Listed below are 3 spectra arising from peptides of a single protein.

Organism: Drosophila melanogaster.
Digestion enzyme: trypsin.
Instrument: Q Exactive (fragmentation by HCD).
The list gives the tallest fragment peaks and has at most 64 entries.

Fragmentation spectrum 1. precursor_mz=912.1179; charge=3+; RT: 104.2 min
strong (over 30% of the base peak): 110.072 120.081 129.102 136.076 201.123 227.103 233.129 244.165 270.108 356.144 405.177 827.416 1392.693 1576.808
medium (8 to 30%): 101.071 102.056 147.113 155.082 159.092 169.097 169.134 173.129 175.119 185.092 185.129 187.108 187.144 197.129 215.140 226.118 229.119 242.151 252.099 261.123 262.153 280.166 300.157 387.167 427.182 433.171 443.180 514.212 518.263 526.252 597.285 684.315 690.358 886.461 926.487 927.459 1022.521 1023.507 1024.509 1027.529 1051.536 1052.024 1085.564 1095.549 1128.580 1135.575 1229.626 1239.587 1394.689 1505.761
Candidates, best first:
#1 DGPYISPEEAVAIYTTTVHWLESR (0.99)
Fragment assignments:
175.119: y1
262.153: y2
690.358: y5
827.416: y6
926.487: y7
1027.529: y8
1128.580: y9
1229.626: y10
1392.693: y11
1505.761: y12
1576.808: y13
1051.536: y18++
270.108: b3
433.171: b4
252.099: b3-H2O
405.177: a4
242.151: internal AVA
300.157: internal EAV
356.144: internal PEE
427.182: internal PEEA
443.180: internal SPEE
526.252: internal PEEAV
597.285: internal PEEAVA
102.056: immonium E
110.072: immonium H
136.076: immonium Y
159.092: immonium W

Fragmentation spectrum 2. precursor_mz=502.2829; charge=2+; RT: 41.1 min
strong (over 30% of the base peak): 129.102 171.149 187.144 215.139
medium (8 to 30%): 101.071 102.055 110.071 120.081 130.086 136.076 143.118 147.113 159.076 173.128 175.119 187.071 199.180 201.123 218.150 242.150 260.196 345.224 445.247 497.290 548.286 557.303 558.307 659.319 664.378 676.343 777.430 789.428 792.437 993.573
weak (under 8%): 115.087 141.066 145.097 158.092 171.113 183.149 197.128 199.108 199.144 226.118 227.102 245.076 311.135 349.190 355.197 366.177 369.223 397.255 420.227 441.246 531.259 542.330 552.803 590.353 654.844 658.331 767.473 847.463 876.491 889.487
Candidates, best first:
#1 TLIQQAMAK (0.99)
Fragment assignments:
147.113: y1
218.150: y2
349.190: y3
420.227: y4
548.286: y5
676.343: y6
789.428: y7
215.139: b2
129.102: y1-H2O
130.086: y1-NH3
201.123: y2-NH3
531.259: y5-NH3
659.319: y6-NH3
197.128: b2-H2O
187.144: a2
441.246: internal IQQA
101.071: immonium Q

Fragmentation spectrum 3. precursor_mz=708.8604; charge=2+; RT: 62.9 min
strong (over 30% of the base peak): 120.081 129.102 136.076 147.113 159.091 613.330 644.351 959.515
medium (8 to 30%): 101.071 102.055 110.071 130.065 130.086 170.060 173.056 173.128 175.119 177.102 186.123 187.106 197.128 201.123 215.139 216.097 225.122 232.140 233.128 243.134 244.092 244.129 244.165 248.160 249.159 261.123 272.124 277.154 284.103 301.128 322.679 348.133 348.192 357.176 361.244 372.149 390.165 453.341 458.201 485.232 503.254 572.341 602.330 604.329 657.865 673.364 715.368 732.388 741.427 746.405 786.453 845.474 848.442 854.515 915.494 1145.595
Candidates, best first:
#1 DGVWNLQNEITK (0.99)
Fragment assignments:
147.113: y1
248.160: y2
361.244: y3
604.329: y5
732.388: y6
845.474: y7
959.515: y8
1145.595: y9
173.056: b2
272.124: b3
458.201: b4
129.102: y1-H2O
130.086: y1-NH3
715.368: y6-NH3
244.129: a3
357.176: internal NEI
372.149: internal QNE
485.232: internal LQNE
101.071: immonium Q
102.055: immonium E
159.091: immonium W

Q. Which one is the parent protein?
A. Pre-mRNA-processing-splicing factor 8 (Prp8, A1Z8U0).